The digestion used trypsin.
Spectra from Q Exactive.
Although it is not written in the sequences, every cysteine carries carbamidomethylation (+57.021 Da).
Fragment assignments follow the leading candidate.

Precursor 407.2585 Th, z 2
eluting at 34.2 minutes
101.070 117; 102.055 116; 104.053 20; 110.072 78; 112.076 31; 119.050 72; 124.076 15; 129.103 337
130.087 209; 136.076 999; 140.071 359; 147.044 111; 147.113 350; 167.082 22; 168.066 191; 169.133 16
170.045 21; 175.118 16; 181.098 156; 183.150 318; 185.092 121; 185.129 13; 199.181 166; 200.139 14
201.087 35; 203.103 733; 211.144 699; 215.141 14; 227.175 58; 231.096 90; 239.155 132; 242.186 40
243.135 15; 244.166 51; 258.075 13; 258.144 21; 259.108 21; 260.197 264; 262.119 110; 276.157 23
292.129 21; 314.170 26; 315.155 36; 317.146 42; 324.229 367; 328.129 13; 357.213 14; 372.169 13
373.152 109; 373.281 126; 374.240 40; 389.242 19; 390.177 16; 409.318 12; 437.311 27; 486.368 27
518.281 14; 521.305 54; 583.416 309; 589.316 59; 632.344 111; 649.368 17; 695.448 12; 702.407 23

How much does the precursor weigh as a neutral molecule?
First m/z − 1.00728, then × 2: 812.502 Da.

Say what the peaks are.
102.055 imm E
129.103 y1-H2O
130.087 y1-NH3
147.113 y1
203.103 a2
231.096 b2
242.186 y2-H2O
260.197 y2
324.229 internal-PLI
373.281 y3
437.311 internal-PLIL
486.368 y4
583.416 y5
695.448 y6-NH3

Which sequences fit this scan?
TEPLILK
Probability: 0.98

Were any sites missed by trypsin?
The peptide contains none.

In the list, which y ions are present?
y1, y2, y3, y4 and y5.

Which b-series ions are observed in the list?
b2.

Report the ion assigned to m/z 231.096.
Peak m/z 231.096 -> b2: the first 2 residues (TE), charge 1+.